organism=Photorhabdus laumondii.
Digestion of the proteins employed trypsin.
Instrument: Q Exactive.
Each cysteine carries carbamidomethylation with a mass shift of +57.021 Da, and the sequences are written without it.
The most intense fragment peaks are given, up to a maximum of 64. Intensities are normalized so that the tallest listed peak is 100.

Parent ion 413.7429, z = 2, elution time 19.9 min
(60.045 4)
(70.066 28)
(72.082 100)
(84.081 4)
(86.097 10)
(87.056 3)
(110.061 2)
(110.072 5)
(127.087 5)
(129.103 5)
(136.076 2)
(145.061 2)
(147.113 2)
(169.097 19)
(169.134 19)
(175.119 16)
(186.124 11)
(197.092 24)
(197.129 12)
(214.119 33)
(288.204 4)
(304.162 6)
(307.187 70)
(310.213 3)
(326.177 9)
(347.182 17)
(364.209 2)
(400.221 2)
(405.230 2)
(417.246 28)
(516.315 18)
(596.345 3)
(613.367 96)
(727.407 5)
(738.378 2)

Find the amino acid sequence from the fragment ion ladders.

For the precursor at m/z 413.7429 in charge state 2+, the neutral mass is 825.471 Da.

Beginning at water plus a proton (19.018), read the y ions from the C-terminus:
y1 175.119: +156.101 = R
y2 304.162: +129.043 = E
y3 417.246: +113.084 = L/I
y4 516.315: +99.069 = V
y5 613.367: +97.052 = P
y6 727.407: +114.040 = N
Delta (MH+ - last y): 99.07 = V

The peptide matched here is VNPVLER; its mass is calculated as 825.471 Da. Caveat: nothing in these steps tells L from I.

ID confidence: confident
Interpreted peaks: 70.066 is imm P, 72.082 is imm V, 86.097 is imm L/I, 87.056 is imm N, 169.134 is int PV-CO, 175.119 is y1, 186.124 is a2, 197.092 is b2-NH3, 197.129 is int PV, 214.119 is b2, 304.162 is y2, 307.187 is y5++, 310.213 is int PVL, 364.209 is y6++, 400.221 is y3-NH3, 405.230 is p-NH3++, 417.246 is y3, 516.315 is y4, 596.345 is y5-NH3, 613.367 is y5, 727.407 is y6